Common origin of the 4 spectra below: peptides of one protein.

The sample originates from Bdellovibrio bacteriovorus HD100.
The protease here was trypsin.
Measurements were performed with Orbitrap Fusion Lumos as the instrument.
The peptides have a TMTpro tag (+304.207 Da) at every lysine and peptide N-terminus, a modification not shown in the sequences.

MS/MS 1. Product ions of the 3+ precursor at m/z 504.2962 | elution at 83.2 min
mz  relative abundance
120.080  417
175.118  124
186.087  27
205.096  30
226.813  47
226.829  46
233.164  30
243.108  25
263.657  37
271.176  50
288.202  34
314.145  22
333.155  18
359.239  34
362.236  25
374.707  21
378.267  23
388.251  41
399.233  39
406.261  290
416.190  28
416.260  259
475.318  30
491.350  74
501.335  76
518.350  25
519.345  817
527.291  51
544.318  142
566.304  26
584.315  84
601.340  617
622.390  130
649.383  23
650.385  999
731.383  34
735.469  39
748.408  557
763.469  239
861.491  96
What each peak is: 120.080 (F immonium) | 175.118 (y1) | 186.087 (int GQ) | 205.096 (int FG) | 243.108 (int GQG) | 271.176 (y2-NH3) | 288.202 (y2) | 314.145 (int GQGA) | 333.155 (int FGQ) | 359.239 (y3) | 374.707 (y7++) | 378.267 (a1) | 399.233 (y4-NH3) | 406.261 (b1) | 416.260 (y4) | 491.350 (a2) | 501.335 (b2-H2O) | 519.345 (b2) | 527.291 (y5-NH3) | 544.318 (y5) | 584.315 (y6-NH3) | 601.340 (y6) | 622.390 (a3) | 650.385 (b3) | 731.383 (y7-NH3) | 735.469 (a4) | 748.408 (y7) | 763.469 (b4) | 861.491 (y8)
Best hit: TLMIFGQGALR (99%)

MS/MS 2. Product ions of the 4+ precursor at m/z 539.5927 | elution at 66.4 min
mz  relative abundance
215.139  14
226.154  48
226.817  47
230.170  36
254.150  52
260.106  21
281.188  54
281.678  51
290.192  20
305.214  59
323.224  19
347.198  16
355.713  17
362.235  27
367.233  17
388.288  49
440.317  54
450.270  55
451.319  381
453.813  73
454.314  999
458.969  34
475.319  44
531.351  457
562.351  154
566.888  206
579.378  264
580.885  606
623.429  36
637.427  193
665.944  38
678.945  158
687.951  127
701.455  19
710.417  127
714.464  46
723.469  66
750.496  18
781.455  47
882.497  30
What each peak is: 215.139 (int IT) | 254.150 (int PGV) | 260.106 (int MQ) | 281.678 (y2-NH3++) | 290.192 (y2++) | 305.214 (tag ion) | 347.198 (y3-NH3++) | 355.713 (y3++) | 362.235 (b1) | 367.233 (int PGVI) | 451.319 (y1) | 454.314 (b3++) | 475.319 (b2) | 531.351 (b5++) | 562.351 (y2-NH3) | 579.378 (y2) | 580.885 (b6++) | 637.427 (b7++) | 678.945 (b8-H2O++) | 687.951 (b8++) | 710.417 (y3) | 714.464 (b9-H2O++) | 723.469 (b9++) | 781.455 (y4) | 882.497 (y5)
Best hit: GIKPGVITAMQK (99%)

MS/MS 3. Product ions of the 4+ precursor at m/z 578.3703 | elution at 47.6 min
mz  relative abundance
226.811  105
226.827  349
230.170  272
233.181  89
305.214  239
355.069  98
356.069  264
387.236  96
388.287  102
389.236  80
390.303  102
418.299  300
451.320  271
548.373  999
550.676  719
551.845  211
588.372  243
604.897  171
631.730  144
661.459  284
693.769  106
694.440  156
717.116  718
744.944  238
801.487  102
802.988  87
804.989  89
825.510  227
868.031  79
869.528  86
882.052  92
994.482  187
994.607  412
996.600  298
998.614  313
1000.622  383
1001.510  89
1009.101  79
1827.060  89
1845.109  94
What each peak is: 305.214 (tag ion) | 390.303 (a1) | 418.299 (b1) | 451.320 (y1) | 548.373 (y2) | 550.676 (b6+++) | 551.845 (b4++) | 588.372 (b7+++) | 604.897 (y5++) | 631.730 (y8+++) | 661.459 (y3) | 825.510 (b6++) | 882.052 (b7++)
Best hit: IHKDKDIPK (99%)

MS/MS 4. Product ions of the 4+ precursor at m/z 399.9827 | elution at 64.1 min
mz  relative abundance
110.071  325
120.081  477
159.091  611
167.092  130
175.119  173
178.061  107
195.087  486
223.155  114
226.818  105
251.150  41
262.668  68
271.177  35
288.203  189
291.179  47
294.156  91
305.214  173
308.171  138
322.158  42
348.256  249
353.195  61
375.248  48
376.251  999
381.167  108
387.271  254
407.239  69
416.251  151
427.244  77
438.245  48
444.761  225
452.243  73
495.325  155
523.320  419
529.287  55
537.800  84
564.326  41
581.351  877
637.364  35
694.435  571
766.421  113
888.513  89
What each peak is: 110.071 (H immonium) | 120.081 (F immonium) | 159.091 (W immonium) | 167.092 (int GH-CO) | 175.119 (y1) | 195.087 (int GH) | 223.155 (int HI-CO) | 251.150 (int HI) | 262.668 (y4++) | 271.177 (y2-NH3) | 288.203 (y2) | 291.179 (y5++) | 294.156 (int GHV) | 305.214 (tag ion) | 308.171 (int GHI) | 348.256 (a1) | 376.251 (b1) | 381.167 (int WGH) | 387.271 (y3) | 407.239 (int IGHV) | 416.251 (y7++) | 444.761 (y8++) | 452.243 (b5++) | 495.325 (a2) | 523.320 (b2) | 529.287 (y9-NH3++) | 537.800 (y9++) | 564.326 (y5-NH3) | 581.351 (y5) | 694.435 (y6) | 766.421 (b4) | 888.513 (y8)
Best hit: AFWGHIGHVIR (99%)

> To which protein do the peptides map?
Acyl-coenzyme A dehydrogenase (Bd2174, Q6ML47).

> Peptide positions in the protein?
IHKDKDIPK (156-164), GIKPGVITAMQK (450-461), TLMIFGQGALR (514-524), AFWGHIGHVIR (547-557).

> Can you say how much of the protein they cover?
Coverage by residue: 43 of 816 (5%).